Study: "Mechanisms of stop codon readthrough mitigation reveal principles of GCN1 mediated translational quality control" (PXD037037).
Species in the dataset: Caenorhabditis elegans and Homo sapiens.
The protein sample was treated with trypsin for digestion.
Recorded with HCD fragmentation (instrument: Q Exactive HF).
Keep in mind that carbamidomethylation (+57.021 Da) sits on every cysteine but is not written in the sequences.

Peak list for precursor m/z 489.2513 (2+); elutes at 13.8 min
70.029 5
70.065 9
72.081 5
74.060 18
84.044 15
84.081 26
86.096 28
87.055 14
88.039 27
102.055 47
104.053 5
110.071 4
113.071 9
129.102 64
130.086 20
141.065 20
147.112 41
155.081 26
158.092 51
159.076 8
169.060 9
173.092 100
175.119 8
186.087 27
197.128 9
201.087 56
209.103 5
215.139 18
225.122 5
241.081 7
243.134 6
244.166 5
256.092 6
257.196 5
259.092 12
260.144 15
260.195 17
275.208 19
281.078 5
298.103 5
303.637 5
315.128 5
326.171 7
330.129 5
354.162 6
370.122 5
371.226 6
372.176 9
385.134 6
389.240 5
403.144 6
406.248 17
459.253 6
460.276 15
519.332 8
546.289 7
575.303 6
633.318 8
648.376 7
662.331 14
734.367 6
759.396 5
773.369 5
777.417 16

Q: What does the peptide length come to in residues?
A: 8 residues long.

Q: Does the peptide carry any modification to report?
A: No reportable modification.

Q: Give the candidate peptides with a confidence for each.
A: AEEEIMKK
Confidence: highly likely

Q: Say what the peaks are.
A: imm. E-H2O 84.044, imm. K-NH3 84.081, imm. L/I 86.096, imm. E 102.055, imm. M 104.053, y1-H2O 129.102, y1-NH3 130.086, y1 147.112, a2 173.092, b2 201.087, y2-H2O 257.196, y2 275.208, b3 330.129, internal EEI 372.176, y3 406.248, y4 519.332, y5 648.376, y6 777.417

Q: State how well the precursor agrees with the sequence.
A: Calculated m/z 489.2522 implies an error of -1.9 ppm.

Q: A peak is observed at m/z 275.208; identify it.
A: Peak at m/z 275.208, assigned y2: the last 2 residues (KK), charge 1+.